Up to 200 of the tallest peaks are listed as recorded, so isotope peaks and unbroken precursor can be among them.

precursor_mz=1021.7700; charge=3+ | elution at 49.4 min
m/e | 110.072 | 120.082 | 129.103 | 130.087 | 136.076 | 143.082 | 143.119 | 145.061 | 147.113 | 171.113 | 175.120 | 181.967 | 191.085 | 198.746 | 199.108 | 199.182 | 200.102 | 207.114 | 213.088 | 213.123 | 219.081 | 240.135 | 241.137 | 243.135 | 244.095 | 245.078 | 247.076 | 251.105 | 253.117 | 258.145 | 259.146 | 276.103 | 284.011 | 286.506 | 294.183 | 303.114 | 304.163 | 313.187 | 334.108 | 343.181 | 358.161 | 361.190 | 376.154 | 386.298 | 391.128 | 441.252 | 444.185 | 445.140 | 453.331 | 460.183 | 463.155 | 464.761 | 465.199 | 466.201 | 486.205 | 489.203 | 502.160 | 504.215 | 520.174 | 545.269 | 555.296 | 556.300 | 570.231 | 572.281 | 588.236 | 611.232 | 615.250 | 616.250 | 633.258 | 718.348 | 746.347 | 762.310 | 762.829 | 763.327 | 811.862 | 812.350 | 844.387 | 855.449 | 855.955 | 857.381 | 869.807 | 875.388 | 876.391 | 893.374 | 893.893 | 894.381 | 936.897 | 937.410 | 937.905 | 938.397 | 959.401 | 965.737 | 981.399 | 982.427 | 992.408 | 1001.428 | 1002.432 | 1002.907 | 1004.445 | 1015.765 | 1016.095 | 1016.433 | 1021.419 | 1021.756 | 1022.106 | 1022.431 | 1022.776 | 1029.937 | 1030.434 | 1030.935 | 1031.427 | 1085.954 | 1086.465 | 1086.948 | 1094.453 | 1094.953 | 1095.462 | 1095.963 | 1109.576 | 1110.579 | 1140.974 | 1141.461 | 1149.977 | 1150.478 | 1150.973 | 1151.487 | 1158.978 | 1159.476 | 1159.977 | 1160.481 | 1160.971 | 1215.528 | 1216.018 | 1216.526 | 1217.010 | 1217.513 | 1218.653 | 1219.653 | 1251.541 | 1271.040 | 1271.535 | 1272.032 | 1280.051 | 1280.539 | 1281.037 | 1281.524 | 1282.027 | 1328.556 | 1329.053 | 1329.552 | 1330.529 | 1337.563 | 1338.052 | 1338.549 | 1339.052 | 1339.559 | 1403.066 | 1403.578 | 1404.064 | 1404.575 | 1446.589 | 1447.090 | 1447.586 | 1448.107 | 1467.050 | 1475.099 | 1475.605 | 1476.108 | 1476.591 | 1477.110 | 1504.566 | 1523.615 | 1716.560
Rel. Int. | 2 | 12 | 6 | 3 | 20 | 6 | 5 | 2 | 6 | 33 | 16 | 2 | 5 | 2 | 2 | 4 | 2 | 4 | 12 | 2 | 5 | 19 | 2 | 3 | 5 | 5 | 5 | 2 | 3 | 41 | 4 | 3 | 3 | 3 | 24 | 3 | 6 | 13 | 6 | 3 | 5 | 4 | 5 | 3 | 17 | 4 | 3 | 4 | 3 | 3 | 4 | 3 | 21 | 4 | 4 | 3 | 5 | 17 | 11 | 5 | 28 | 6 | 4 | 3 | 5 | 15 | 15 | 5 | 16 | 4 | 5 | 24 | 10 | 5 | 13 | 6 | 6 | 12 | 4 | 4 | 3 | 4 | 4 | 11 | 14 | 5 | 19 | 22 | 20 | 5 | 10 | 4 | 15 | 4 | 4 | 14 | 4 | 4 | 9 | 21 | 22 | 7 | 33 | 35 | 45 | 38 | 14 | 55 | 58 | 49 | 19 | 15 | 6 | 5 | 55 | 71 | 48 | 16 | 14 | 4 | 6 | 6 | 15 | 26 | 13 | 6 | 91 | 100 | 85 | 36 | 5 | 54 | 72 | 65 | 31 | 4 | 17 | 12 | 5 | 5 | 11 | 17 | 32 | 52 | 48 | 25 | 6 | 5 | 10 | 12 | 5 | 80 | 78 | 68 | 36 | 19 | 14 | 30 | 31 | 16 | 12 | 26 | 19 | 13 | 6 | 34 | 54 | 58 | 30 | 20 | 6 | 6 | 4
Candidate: IGSMDELEEGESYVC[+57.0215]SSDN[+0.9840]FFKKVEY, probability 60%; else IGSMDELEEGESYVC[+57.0215]SSDNFFKKVEY picked at isotope +1, probability 30%
Source protein: Neuronal migration protein doublecortin (DCX, O43602) | Protein's organism: Homo sapiens | Observed mass: 3062.288 Da
Ions assigned (first sequence): 258.145 = b_3+ | 171.113 = b_2+ | 1403.578 = y_23++ | 1150.478 = y_19-H2O++ | 1447.090 = y_24++ | 1016.095 = precursor-H2O+++ isotope | 1015.765 = precursor-H2O+++ | 136.076 = imm Y | 240.135 = b_3-H2O+ | 1447.586 = y_24++ isotope | 391.128 = internal GSMD | 504.215 = b_5+ | 1272.032 = y_21-H2O++ isotope | 633.258 = b_6+ | 615.250 = b_6-H2O+ | 1085.954 = y_18-H2O++ | 893.893 = y_14++ | 1150.973 = y_19-H2O++ isotope | 120.082 = imm F | 1329.552 = y_22-H2O++ isotope | 1271.535 = y_21-H2O++ | 762.829 = y_12++ | 1329.053 = y_22-H2O++ | 1004.445 = b_9+ | 1016.433 = precursor-H2O+++ 2nd isotope | 1086.465 = y_18-H2O++ isotope | 334.108 = internal SMD | 746.347 = b_7+ | 358.161 = internal DEL | 616.250 = b_6-H2O+ isotope | 763.327 = y_12++ isotope | 143.119 = a_2+ | 857.381 = b_8-H2O+ | 718.348 = a_7+ | 486.205 = b_5-H2O+ | 875.388 = b_8+ | 259.146 = b_3+ isotope | 876.391 = b_8+ isotope | 489.203 = internal MDEL | 276.103 = internal GSM | 241.137 = b_3-H2O+ isotope

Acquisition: The sample originates from Homo sapiens. Fragmentation type: HCD.